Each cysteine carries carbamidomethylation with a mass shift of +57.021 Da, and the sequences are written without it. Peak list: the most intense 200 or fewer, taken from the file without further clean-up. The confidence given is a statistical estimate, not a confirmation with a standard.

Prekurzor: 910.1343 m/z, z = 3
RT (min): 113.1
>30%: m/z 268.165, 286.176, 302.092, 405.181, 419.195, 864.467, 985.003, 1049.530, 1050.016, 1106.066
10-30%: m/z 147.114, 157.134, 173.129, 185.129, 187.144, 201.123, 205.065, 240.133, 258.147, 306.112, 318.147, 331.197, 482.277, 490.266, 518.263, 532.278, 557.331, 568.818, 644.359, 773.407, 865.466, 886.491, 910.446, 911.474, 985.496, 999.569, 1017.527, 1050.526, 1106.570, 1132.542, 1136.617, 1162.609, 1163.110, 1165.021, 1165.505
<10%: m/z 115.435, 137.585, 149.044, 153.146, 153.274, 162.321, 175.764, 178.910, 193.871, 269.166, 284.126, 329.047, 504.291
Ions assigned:
- 147.114: y1+
- 173.129: a2+
- 201.123: b2+
- 240.133: b3-H2O+
- 258.147: b3+
- 306.112: internal TGM[Oxidation]
- 318.147: internal GM[Oxidation]L
- 405.181: b4+
- 419.195: internal TGM[Oxidation]L
- 518.263: b5+
- 557.331: y5+
- 568.818: y10++
- 644.359: y6+
- 773.407: y7+
- 886.491: y8+
- 985.003: y17++
- 999.569: y9+
- 1017.527: y18-CH4SO++
- 1049.530: y18++
- 1106.066: y19++
- 1106.570: y19++ isotope
- 1136.617: y10+
- 1162.609: y20++
- 1163.110: y20++ isotope
Matches:
- VTGM[Oxidation]LLEM[Oxidation]DQTEVLHLLESPEALK | firm, 99%
Modifications: oxidation on M4 and oxidation on M8
Elemental formula: C118H198N28O41S2
Precursor mass error: +3.7 ppm
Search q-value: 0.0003
Neutral mass: 2727.381 Da

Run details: Source organism: Arabidopsis thaliana. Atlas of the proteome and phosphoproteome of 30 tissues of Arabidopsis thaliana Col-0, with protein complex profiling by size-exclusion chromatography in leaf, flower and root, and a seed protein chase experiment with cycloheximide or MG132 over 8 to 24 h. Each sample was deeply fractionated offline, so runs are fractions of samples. Sample conditions: strain: Columbia-0; genotype: wild type. Enzyme: trypsin. Mass spectrometer: Q Exactive HF. Fragmentation method: HCD.